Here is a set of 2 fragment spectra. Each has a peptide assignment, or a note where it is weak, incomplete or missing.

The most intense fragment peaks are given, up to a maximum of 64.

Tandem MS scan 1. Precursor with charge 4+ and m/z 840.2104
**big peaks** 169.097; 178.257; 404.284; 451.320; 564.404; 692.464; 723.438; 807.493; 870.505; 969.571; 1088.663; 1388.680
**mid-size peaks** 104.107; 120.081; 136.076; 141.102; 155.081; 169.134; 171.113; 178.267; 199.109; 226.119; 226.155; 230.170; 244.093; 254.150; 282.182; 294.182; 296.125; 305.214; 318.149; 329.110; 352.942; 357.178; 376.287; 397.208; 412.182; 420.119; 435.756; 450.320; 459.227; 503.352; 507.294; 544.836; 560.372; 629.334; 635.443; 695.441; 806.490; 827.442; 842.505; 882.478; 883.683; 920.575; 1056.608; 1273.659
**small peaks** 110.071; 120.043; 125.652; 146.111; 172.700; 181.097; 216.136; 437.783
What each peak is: 451.320: y1 +K[TMTpro]; 564.404: y2 +L; 635.443: y3 +A; 692.464: y4 +G; 807.493: y5 +N[Deamidated]; 920.575: y6 +I; 1088.663: y8 +PA; 544.836: y8++; 404.284: b1 +[TMTpro]-V; 503.352: b2 +V; 560.372: b3 +G; 723.438: b4 +Y; 870.505: b5 +F; 969.571: b6 +V; 1056.608: b7 +S; 1273.659: b9 +GC[Carbamidomethyl]; 1388.680: b10 +D; 376.287: a1; 695.441: a4; 842.505: a5; 141.102: internal PA-CO; 155.081: internal GP; 169.097: internal PA; 171.113: internal GI; 181.097: internal PT-H2O; 199.109: internal PT; 244.093: internal N[Deamidated]GA; 254.150: internal GPV; 282.182: internal PAI; 294.182: internal PVP; 318.149: internal IM[Oxidation]G; 357.178: internal AIN[Deamidated]G; 397.208: internal PAIN[Deamidated]; 420.119: internal SGC[Carbamidomethyl]D; 459.227: internal PTIM[Oxidation]; 629.334: internal PTIM[Oxidation]GI; 120.081: immonium F; 136.076: immonium Y; 305.214: tag ion
Candidate sequences:
1. [TMTpro]-VVGYFVSGC[Carbamidomethyl]DPTIM[Oxidation]GIGPVPAIN[Deamidated]GALK[TMTpro] | medium, 80%
2. [TMTpro]-VVGYFVSGC[Carbamidomethyl]DP[Oxidation]TIMGIGPVPAIN[Deamidated]GALK[TMTpro] | very low, 10%
3. [TMTpro]-VVGYFVSGC[Carbamidomethyl]DPTIMGIGP[Oxidation]VPAIN[Deamidated]GALK[TMTpro] | very low, 10%
The site of the modification is ambiguous.

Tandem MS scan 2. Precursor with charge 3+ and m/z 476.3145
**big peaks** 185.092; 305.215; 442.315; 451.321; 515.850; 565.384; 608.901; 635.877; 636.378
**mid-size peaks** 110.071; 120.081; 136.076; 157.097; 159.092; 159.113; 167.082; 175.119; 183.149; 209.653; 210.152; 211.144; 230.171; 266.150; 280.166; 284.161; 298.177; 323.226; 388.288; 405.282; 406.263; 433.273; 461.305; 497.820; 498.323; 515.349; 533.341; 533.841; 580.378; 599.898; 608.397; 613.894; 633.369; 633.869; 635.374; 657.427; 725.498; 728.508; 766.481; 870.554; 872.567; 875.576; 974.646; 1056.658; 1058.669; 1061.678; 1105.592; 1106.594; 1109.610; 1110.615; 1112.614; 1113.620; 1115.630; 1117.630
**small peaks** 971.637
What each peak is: 451.321: y1 +K[TMTpro]; 442.315: y2++ +K[TMTpro]; 515.850: y3++ +F; 565.384: y4++ +V; 608.901: y5++ +S; 657.427: y6++ +P; 211.144: b2 +LP; 298.177: b3 +S; 599.898: y5-H2O++; 280.166: b3-H2O; 183.149: a2; 157.097: internal PS-CO; 167.082: internal PS-H2O; 185.092: internal PS; 266.150: internal PSV-H2O; 284.161: internal PSV; 580.378: internal FK[TMTpro]; 766.481: internal SVFK[TMTpro]; 120.081: immonium F; 305.215: tag ion
Candidate sequences:
1. LPSVFK[TMTpro]K[TMTpro] | high, 99%
Bond coverage: 6 of 6
Order taken from the database: none

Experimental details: The sample was obtained from Mus musculus. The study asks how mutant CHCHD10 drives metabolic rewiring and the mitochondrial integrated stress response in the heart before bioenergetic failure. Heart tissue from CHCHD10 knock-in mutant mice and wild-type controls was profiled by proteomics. For digestion, trypsin was used. Data were collected with HCD fragmentation on Orbitrap Fusion Lumos.